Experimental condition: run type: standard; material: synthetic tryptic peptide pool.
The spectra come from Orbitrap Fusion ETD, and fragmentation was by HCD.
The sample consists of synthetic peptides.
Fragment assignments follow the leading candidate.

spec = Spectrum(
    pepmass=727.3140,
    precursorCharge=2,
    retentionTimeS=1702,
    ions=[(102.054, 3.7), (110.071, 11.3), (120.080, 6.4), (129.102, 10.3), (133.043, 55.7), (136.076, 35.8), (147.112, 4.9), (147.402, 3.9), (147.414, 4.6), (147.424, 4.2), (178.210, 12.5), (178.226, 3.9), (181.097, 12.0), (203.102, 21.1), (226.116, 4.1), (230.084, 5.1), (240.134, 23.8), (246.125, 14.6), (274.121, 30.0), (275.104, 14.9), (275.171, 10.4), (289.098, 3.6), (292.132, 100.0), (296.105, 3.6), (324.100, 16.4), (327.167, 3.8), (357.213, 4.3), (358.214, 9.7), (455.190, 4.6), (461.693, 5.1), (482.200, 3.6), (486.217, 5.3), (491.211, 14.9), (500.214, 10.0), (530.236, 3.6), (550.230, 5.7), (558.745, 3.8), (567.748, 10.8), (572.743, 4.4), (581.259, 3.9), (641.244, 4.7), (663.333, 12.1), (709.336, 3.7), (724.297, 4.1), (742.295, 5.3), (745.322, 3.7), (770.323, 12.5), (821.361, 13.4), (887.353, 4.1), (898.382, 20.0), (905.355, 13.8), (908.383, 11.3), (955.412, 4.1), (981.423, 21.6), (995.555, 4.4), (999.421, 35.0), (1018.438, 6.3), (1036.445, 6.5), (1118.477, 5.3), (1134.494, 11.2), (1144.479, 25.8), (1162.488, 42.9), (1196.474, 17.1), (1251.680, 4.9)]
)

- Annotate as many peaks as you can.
  292.132 = y2; 455.190 = y3; 821.361 = y6; 908.383 = y7; 1036.445 = y8; 1196.474 = y9; 770.323 = b7; 898.382 = b8; 999.421 = b9; 500.214 = b9(2+); 1162.488 = b10; 274.121 = y2-H2O; 1018.438 = y8-H2O; 240.134 = b3-H2O; 981.423 = b9-H2O; 491.211 = b9-H2O(2+); 1144.479 = b10-H2O; 572.743 = b10-H2O(2+); 1134.494 = a10; 289.098 = internal-C[Carbamidomethyl]Q; 296.105 = internal-YC[Carbamidomethyl]-CO; 324.100 = internal-YC[Carbamidomethyl]; 530.236 = internal-HQTY; 110.071 = imm(H); 133.043 = imm(C(cam)); 136.076 = imm(Y)

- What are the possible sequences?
  1) GSLC[Carbamidomethyl]QSHQTYC[Carbamidomethyl]L [high]

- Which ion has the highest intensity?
  m/z 292.132 is identified as y2, representing the last 2 residues (CL), charge 1+.